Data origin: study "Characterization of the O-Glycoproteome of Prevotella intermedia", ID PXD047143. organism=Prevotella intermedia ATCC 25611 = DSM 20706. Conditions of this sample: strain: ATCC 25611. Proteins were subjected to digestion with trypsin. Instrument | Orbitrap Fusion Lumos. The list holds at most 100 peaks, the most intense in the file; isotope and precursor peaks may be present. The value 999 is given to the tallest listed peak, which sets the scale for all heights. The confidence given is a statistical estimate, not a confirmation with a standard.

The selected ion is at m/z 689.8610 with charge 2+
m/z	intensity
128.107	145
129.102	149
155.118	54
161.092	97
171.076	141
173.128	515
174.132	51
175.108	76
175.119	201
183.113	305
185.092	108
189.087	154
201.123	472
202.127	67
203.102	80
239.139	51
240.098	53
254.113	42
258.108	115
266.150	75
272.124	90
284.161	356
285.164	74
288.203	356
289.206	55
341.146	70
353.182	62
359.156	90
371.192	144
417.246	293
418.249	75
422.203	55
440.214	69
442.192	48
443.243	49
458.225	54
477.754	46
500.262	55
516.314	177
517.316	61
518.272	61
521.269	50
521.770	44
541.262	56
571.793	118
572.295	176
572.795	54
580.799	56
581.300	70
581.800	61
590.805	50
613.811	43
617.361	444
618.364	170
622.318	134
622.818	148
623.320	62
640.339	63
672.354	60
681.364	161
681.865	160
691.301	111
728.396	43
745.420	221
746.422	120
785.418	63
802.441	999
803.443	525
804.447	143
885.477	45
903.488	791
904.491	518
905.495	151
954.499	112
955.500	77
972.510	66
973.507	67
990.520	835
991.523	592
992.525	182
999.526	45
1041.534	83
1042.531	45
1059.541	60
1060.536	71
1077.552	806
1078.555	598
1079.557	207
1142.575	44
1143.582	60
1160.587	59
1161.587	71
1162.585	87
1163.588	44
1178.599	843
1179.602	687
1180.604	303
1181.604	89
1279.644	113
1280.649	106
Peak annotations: y1 (175.119); y2 (288.203); y3 (417.246); y4 (516.314); y5 (617.361); y6 (745.420); y7 (802.441); y8 (903.488); y9 (990.520); y10 (1077.552); y11 (1178.599); y12 (1279.644); b2 (201.123); y6-NH3 (728.396); y7-NH3 (785.418); y8-H2O (885.477); y8-H2O 2+ (443.243); y9-H2O (972.510); y10-H2O (1059.541); y11-H2O (1160.587); y11-H2O 2+ (580.799); b2-H2O (183.113); b3-H2O (284.161); b4-H2O (371.192); b5-H2O (458.225); a2 (173.128); internal-TS-CO (161.092); internal-TS-H2O (171.076); internal-TT-CO (175.108); internal-TT-H2O (185.092); internal-TS (189.087); internal-TT (203.102); a2 isotope (174.132); b2 isotope (202.127); b3-H2O isotope (285.164); y2 isotope (289.206); y3 isotope (418.249); y4 isotope (517.316); y11-H2O 2+ isotope (581.300); y11-H2O 2+ 2nd isotope (581.800); y5 isotope (618.364); y6 isotope (746.422); y7 isotope (803.443); y7 2nd isotope (804.447); y8 isotope (904.491); y8 2nd isotope (905.495); y9-H2O isotope (973.507); y9 isotope (991.523); y9 2nd isotope (992.525); y10-H2O isotope (1060.536); y10 isotope (1078.555); y10 2nd isotope (1079.557); y11-H2O isotope (1161.587); y11-H2O 2nd isotope (1162.585); y11-H2O 3rd isotope (1163.588); y11 isotope (1179.602); y11 2nd isotope (1180.604); y11 3rd isotope (1181.604); y12 isotope (1280.649)
Leading candidate: VTTSSTGQTVELR
Conf.: 99%
Modified residues: none
Theoretical neutral mass: 1377.7100 Da
Precursor error: -1.8 ppm
Cleavages seen: 12 of 12
Residues whose order the peaks leave open: none